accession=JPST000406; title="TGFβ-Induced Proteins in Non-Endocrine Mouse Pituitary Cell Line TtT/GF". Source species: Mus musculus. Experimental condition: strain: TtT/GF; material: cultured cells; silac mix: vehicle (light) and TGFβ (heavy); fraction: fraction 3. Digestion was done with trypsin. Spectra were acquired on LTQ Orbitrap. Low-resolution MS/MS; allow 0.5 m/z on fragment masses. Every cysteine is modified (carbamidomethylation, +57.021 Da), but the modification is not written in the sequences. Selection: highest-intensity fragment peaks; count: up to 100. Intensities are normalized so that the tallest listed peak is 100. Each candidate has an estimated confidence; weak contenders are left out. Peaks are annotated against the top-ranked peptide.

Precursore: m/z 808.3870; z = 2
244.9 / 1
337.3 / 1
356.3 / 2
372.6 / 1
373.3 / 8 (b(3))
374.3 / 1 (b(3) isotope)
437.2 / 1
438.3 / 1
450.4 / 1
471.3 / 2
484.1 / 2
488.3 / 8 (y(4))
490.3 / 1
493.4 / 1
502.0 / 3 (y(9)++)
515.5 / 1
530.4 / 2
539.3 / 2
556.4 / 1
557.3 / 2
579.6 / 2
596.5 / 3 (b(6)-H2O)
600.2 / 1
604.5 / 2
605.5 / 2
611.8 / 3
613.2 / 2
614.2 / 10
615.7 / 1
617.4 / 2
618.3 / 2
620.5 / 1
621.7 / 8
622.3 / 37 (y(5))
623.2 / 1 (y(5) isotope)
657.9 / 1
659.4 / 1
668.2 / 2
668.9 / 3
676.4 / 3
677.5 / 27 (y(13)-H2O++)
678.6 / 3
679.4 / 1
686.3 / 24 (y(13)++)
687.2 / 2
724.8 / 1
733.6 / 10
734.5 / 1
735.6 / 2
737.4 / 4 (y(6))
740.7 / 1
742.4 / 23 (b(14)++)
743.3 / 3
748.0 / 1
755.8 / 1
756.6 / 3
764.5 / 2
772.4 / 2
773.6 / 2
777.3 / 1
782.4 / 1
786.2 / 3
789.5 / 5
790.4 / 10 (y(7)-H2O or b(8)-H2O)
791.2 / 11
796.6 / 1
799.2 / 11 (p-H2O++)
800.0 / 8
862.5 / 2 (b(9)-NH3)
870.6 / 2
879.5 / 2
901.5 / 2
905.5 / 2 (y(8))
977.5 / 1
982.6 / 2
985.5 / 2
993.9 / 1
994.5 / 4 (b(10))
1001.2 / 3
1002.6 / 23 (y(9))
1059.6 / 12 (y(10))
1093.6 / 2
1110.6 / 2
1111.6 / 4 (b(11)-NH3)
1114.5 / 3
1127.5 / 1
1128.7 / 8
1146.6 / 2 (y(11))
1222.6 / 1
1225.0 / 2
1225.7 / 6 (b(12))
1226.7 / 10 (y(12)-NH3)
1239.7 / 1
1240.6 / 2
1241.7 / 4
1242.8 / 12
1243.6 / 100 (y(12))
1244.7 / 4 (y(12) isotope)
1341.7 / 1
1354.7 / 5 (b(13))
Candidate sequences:
1) MLQPSGPPADK[+6.0201]PEEN (confident, 99%)
Molecular formula: C62[13C]6H108N18O25S
Monoisotopic mass: 1614.7655 Da
Precursor error: -3.7 ppm
Matched intensity: 64%
Bonds covered: 12 of 14
Protein: Splicing factor 3B subunit 5 (Sf3b5, Q923D4)
Taxon: Mus musculus
Residues whose order the peaks leave open: M1-L2, P8-A9